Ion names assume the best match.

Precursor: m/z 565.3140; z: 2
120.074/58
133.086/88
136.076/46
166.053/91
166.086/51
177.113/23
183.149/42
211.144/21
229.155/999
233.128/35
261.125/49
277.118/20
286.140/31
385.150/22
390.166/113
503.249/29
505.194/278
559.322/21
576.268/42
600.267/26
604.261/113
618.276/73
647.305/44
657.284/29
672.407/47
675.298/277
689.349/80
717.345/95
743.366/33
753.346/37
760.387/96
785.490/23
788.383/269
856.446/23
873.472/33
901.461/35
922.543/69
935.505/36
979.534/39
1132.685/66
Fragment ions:
229.155,y2
211.144,b2
503.249,b4
618.276,b5
717.345,b6
788.383,b7
901.461,b8
600.267,b5-H2O
183.149,a2
689.349,a6
760.387,a7
873.472,a8
233.128,int. PY-CO
261.125,int. PY
286.140,int. DVA
390.166,int. PYE
505.194,int. PYED
604.261,int. PYEDV
675.298,int. PYEDVA
136.076,imm Y
Assignment: LPYEDVAIPL (99%)
Modifications: none
Molecular formula: C54H84N10O16
Calculated monoisotopic mass: 1128.6067 Da
Mass error: +6.0 ppm
Matched intensity: 76%
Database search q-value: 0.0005
Protein: Anaphase-promoting complex subunit 13 (ANAPC13, Q9BS18)
Location: 24-33
Neutral mass: 1128.613 Da
Stretches of unproven order: L1-P2, Y3-E4, P9-L10

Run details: The biological material was derived from Homo sapiens. Sample details: strain: C1R.B*35:01; material: B-lymphoblastoid cells; genotype: transfected with HLA-B*35:01; treatment: uninfected; extract: HLA class I peptides immunopurified with W6/32 antibody; fraction: pool 2. Digestion protocol: none (no protease). The spectra were recorded on Q Exactive.